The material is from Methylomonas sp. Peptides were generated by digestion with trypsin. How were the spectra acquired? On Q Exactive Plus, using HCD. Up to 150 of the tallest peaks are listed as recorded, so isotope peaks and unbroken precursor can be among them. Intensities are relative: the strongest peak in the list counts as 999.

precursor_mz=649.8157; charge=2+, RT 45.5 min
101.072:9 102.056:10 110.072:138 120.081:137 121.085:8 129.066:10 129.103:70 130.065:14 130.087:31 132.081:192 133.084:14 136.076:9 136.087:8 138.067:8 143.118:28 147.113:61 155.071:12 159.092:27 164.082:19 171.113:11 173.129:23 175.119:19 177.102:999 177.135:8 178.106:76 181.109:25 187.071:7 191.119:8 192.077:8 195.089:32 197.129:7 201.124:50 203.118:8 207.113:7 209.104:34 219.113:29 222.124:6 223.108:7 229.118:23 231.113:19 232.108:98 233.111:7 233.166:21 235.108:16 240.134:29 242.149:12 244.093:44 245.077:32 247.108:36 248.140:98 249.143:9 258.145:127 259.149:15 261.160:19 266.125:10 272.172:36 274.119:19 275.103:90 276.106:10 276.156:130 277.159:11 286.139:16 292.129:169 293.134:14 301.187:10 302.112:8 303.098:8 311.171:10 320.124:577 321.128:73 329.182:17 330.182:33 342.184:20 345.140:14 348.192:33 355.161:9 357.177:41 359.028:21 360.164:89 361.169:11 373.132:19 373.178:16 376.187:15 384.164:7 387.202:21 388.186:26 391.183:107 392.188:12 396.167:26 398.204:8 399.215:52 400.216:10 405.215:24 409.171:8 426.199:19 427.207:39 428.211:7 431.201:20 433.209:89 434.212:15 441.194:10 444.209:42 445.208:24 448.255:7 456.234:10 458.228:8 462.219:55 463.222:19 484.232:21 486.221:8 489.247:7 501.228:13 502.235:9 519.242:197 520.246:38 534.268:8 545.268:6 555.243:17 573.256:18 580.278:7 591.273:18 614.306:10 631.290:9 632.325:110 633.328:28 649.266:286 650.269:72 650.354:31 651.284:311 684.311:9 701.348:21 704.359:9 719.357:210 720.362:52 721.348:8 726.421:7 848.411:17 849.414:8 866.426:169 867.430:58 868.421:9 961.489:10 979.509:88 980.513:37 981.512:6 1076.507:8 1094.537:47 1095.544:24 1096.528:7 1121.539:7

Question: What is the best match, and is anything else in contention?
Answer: [Carbamidomethyl]-FDLFSLGADEK
Chance of being right: 0.90
Other contenders: nothing close

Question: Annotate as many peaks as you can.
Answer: 101.072 is internal GA-28, 102.056 is Imm-E, 120.081 is Imm-F, 121.085 is Imm-F iso1, 129.066 is internal GA, 129.103 is y1-18, 130.087 is y1-17, 143.118 is internal LG-28, 147.113 is y1, 171.113 is internal LG, 173.129 is internal SL-28, 177.102 is a1, 178.106 is a1 iso1, 187.071 is internal AD, 201.124 is internal SL, 207.113 is internal FS-28, 229.118 is internal DL, 233.166 is internal LF-28, 235.108 is internal FS, 242.149 is internal LGA, 244.093 is internal GAD, 245.077 is internal DE, 258.145 is y2-18, 259.149 is y2-18 iso1, 261.160 is internal LF, 276.156 is y2, 277.159 is y2 iso1, 292.129 is a2, 293.134 is a2 iso1, 302.112 is b2-18, 320.124 is b2, 321.128 is b2 iso1, 329.182 is internal SLGA, 330.182 is internal LFS-18, 348.192 is internal LFS, 357.177 is internal LGAD, 376.187 is internal DLF, 391.183 is y3, 392.188 is y3 iso1, 405.215 is a3, 433.209 is b3, 434.212 is b3 iso1, 444.209 is y4-18, 445.208 is y4-18 iso1, 462.219 is y4, 463.222 is internal DLFS, 501.228 is y5-18, 519.242 is y5, 520.246 is y5 iso1, 580.278 is b4, 632.325 is y6, 633.328 is y6 iso1, 701.348 is y7-18, 719.357 is y7, 720.362 is y7 iso1, 848.411 is y8-18, 849.414 is y8-18 iso1, 866.426 is y8, 867.430 is y8 iso1, 979.509 is y9, 980.513 is y9 iso1, 981.512 is y9 iso2, 1094.537 is y10, 1095.544 is y10 iso1